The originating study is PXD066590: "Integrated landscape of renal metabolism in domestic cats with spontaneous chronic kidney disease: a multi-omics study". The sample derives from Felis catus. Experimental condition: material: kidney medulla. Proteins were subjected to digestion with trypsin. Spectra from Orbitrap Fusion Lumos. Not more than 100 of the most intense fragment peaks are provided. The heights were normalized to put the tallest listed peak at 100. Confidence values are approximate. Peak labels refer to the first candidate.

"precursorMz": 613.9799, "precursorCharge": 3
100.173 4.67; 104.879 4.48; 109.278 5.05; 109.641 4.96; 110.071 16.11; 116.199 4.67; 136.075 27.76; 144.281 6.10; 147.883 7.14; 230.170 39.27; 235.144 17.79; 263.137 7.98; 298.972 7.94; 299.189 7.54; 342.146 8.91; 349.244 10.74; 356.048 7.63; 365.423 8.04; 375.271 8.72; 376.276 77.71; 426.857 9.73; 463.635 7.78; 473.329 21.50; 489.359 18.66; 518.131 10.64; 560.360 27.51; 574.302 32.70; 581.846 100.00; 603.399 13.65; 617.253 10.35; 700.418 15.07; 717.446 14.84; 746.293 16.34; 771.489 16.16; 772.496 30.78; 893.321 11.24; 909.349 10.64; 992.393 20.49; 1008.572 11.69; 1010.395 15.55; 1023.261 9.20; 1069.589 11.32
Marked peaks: {"376.276": "y1 +K[TMT6plex]", "489.359": "y2 +L", "603.399": "y3 +N", "717.446": "y4 +N", "263.137": "b2 +VY", "617.253": "b5 +C[Carbamidomethyl]GH", "746.293": "b6 +E", "909.349": "b7 +Y", "1010.395": "b8 +T", "700.418": "y4-NH3", "992.393": "b8-H2O", "235.144": "a2", "110.071": "imm H", "136.075": "imm Y", "230.170": "intact tag"}
Sequences that fit:
1. VYC[Carbamidomethyl]GHEYTINNLK[TMT6plex]: firm
Modified residues: carbamidomethylation on C3 and a TMT 6/10/11-plex tag on K13; Molecular formula: C79[13C]4H127N20[15N]O24S; Precursor error: -0.5 ppm; Bonds covered: 9 of 12